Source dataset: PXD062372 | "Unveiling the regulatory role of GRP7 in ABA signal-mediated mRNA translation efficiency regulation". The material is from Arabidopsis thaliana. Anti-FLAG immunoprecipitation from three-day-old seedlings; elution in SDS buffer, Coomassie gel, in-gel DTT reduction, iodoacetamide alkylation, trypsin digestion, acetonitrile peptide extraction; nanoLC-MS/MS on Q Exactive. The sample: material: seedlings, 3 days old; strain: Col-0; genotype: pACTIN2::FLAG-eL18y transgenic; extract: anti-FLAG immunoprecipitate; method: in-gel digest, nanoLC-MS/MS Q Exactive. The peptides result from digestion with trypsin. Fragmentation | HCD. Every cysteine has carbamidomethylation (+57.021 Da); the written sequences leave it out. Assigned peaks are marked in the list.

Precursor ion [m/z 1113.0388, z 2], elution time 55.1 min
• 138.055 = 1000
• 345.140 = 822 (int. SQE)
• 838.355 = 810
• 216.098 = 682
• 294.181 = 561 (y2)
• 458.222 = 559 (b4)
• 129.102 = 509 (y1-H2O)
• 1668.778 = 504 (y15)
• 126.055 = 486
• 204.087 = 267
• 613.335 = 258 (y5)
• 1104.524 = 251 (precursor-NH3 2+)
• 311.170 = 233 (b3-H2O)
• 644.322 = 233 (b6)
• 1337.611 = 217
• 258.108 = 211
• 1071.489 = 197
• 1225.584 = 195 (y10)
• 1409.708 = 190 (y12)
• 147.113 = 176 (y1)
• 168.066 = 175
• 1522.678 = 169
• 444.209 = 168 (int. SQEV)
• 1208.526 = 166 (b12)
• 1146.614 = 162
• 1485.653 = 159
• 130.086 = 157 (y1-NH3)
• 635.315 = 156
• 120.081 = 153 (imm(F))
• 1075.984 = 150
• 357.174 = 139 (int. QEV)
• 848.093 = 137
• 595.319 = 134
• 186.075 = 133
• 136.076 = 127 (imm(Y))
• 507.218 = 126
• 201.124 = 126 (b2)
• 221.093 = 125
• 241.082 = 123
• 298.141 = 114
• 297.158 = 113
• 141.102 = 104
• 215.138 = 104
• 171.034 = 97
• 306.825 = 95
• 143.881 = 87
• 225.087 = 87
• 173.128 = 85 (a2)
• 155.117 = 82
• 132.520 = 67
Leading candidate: ISQEVSGDALGEEFKGYVFK with a sodium ion in place of a proton (+21.982 Da); the site is not settled [about even] / LSQEVSGDALGEEFKGYVFK, carrying a sodium ion in place of a proton (+21.982 Da) at an undetermined site [about even]